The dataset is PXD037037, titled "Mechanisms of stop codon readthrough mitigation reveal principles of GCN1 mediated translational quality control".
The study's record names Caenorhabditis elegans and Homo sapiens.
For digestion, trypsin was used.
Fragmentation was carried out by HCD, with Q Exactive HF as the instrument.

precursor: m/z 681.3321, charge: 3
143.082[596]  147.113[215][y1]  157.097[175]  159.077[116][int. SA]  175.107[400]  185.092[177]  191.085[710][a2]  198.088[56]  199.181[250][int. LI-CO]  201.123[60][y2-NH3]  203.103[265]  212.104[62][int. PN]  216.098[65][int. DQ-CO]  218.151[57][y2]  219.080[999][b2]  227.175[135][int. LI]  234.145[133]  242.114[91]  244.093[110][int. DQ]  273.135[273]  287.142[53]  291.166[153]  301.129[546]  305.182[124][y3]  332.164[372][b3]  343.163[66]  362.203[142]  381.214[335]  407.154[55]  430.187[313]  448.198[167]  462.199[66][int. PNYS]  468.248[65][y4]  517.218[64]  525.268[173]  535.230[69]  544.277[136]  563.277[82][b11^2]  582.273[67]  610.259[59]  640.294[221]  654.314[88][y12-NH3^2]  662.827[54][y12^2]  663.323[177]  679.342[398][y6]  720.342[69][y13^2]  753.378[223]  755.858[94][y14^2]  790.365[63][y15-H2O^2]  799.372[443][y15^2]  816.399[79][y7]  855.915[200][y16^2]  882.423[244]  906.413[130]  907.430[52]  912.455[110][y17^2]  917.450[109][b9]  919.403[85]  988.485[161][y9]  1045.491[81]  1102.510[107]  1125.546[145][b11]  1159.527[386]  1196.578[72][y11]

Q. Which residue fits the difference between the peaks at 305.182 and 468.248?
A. The gap is 163.066, which matches tyrosine (Y), residue mass 163.063.

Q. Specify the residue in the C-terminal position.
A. Lysine (K)

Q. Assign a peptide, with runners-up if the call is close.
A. SMLISADQAHATHPNYSAK
P(correct): 99%